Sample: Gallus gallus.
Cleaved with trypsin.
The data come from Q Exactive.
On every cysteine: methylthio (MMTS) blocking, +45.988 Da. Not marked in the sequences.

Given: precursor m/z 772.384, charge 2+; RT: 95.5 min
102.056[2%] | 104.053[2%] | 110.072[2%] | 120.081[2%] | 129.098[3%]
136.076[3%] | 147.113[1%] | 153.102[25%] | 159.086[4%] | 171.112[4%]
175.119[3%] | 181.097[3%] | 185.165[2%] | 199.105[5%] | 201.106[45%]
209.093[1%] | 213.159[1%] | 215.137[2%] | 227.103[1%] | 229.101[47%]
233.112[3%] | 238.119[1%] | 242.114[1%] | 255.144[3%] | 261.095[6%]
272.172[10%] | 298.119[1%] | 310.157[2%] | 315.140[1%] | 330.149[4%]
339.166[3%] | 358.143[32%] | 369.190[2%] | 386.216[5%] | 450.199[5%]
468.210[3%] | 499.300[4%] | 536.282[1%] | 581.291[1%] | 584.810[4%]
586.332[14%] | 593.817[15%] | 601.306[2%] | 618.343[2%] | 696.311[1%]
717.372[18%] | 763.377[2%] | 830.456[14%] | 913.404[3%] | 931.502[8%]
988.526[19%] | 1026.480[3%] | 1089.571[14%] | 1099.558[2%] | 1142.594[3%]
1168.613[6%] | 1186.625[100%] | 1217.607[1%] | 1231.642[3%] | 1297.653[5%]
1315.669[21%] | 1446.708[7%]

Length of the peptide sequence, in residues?
Residue count: 14.

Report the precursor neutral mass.
By the relation M = (m/z − 1.00728) × 2, M is 1542.753 Da.

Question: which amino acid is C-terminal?
Arginine, i.e. R.

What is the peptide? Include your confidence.
PMEPTGTLMSLNPR (0.99)

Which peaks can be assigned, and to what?
y11	1186.63
b2	229.10
a2	201.11
b3	358.14
y12	1315.67
y9	988.53
y6	717.37
y11²⁺	593.82
y5	586.33
y10	1089.57
y7	830.46
y2	272.17
y8	931.50
y13	1446.71
y11-H2O	1168.61
y12-H2O	1297.65
y3	386.22
a3	330.15
y11-H2O²⁺	584.81
y4	499.30
y1	175.12
y2-NH3	255.14
y3-NH3	369.19
imm. M	104.05
p-H2O²⁺	763.38
TL internal	215.14
imm. E	102.06
PTGTLM internal	601.31
y10-H2O²⁺	536.28
EP-H2O internal	209.09
EP internal	227.10